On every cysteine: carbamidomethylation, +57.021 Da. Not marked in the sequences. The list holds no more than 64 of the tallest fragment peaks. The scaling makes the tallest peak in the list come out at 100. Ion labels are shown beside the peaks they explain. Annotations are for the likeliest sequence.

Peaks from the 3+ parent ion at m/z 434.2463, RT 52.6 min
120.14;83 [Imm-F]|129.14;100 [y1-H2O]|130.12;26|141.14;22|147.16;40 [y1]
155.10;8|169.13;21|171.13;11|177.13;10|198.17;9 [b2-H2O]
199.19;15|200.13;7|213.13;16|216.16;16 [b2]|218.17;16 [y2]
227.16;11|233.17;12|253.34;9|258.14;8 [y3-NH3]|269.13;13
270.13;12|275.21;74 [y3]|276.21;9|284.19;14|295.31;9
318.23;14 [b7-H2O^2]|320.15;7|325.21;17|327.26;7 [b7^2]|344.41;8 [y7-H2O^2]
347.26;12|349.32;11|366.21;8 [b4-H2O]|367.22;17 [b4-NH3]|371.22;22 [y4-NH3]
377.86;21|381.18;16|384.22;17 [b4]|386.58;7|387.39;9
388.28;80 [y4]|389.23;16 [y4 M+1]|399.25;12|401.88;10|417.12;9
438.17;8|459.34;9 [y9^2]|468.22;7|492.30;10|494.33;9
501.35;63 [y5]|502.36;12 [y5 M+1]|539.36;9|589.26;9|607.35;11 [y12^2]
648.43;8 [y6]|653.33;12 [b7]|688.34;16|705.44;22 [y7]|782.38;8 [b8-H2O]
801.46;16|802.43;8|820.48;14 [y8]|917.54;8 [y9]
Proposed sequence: SKPAPDGFLLGAK (99%)
Modified residues: none; Chemical formula: C60H97N15O17; Error: -1.2 ppm; Matched intensity: 61%; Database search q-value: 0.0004; Precursor neutral mass: 1299.717 Da; Residues whose order the peaks leave open: P3-A4

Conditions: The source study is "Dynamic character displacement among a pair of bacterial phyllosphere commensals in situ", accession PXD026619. Organisms in this study: Rhizobium sp. Leaf68 and Sphingomonas sp. Leaf257. For digestion, trypsin was used. Tandem mass spectra were obtained on Orbitrap Fusion by means of HCD fragmentation. Fragment tolerance: 0.5 m/z.